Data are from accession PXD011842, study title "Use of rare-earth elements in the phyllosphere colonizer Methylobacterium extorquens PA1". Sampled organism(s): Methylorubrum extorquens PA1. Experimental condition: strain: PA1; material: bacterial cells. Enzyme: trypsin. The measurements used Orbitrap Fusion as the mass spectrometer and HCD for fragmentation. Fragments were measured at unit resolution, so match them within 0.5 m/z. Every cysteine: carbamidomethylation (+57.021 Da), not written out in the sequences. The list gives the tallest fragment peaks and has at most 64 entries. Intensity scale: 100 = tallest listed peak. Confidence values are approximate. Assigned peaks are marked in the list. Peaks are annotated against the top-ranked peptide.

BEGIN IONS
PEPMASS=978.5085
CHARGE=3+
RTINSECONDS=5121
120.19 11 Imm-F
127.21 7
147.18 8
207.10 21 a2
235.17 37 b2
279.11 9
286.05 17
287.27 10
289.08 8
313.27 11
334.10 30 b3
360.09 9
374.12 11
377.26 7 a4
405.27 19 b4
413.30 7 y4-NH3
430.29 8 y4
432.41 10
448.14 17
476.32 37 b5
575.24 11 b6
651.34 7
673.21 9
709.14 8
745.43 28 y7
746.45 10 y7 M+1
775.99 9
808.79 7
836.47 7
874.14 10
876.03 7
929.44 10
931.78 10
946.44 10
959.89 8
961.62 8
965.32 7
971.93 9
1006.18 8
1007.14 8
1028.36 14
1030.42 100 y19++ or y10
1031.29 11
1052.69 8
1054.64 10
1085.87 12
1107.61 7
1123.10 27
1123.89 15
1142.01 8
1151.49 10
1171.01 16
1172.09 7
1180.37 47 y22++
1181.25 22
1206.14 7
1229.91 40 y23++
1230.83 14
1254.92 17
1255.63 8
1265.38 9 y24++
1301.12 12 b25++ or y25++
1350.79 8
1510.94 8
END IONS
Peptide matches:
1. AYVAAVDGQPTDTFEPLKATLPFAPGTR	90%
Modifications: none
Chemical formula: C134H205N33O41
Monoisotopic mass: 2932.4971 Da
Precursor error: +2.2 ppm
Explained intensity: 47%
Bond coverage: 7 of 27
Neutral mass: 2932.504 Da